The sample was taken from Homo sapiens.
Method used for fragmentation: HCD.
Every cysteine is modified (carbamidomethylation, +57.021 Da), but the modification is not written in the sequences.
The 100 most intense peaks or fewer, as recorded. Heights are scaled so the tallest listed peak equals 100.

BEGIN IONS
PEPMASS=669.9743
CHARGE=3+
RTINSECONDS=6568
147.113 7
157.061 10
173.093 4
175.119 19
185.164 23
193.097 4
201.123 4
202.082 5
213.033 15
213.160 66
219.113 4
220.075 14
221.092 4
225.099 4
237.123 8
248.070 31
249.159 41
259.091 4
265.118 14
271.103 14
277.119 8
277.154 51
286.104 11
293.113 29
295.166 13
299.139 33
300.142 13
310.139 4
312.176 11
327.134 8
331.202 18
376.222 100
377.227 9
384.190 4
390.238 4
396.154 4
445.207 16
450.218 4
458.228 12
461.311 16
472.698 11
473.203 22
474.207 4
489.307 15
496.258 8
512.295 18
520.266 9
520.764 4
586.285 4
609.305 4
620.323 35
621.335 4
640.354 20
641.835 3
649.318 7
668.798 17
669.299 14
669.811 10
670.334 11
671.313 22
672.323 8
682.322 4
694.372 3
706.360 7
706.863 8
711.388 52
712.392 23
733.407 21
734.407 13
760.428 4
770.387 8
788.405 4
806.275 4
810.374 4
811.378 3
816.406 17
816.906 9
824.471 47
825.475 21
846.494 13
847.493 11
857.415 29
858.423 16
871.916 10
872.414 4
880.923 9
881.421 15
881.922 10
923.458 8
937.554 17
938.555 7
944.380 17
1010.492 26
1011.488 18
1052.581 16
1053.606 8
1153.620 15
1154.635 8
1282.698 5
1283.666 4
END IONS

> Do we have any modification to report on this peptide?
Negative.

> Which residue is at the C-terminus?
Residue: arginine (R).

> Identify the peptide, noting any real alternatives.
SCEGYEETDILAQSLHR
Match confidence: very strong, 99%
Also possible: none found

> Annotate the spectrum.
y_6 (711.388), y_7 (824.471), b_2 (248.070), y_6 isotope (712.392), y_7 isotope (825.475), y_5 (640.354), y_1 (175.119), y_4 (512.295), y_8 (937.554), y_14++ (816.406), y_9 (1052.581), y_10 (1153.620), y_15++ isotope (881.421), a_2 (220.075), y_2 (312.176), y_15-H2O++ (871.916), y_15++ 2nd isotope (881.922), y_15++ (880.923), y_14++ isotope (816.906), y_12++ isotope (706.863), y_12++ (706.360), y_8 isotope (938.555), y_15-H2O++ isotope (872.414), y_11++ (641.835)

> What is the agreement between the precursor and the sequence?
Calc. m/z 669.9741, error +0.3 ppm.